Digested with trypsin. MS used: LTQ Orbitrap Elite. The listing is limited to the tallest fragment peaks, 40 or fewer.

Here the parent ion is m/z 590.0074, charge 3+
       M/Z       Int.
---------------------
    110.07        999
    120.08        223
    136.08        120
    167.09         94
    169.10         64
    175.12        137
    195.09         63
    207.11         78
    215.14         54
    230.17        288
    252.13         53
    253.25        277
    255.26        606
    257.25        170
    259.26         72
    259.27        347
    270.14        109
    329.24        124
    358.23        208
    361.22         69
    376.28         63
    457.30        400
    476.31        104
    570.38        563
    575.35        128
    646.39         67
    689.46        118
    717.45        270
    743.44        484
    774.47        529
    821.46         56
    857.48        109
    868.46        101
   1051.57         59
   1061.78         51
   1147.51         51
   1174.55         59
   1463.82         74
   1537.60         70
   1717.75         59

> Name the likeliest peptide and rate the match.
[+229.1629]-GAVLFGHNPATIVSR
ID confidence: firm
Alternatives: none found

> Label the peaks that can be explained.
Imm-H: 110.07
b4: 570.38
b6: 774.47
y7: 743.44
b3: 457.30
tag ion: 230.17
b5: 717.45
Imm-F: 120.08
b2: 358.23
y1: 175.12
y5: 575.35
a5: 689.46
internal PAT: 270.14
y8: 857.48
internal GH-CO: 167.09
y14-H2O: 1463.82
y3: 361.22
y6: 646.39
internal PA: 169.10
internal GH: 195.09
y10: 1051.57
internal TI: 215.14
internal PAT-H2O: 252.13

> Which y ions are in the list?
y1, y3, y5, y6, y7, y8 and y10.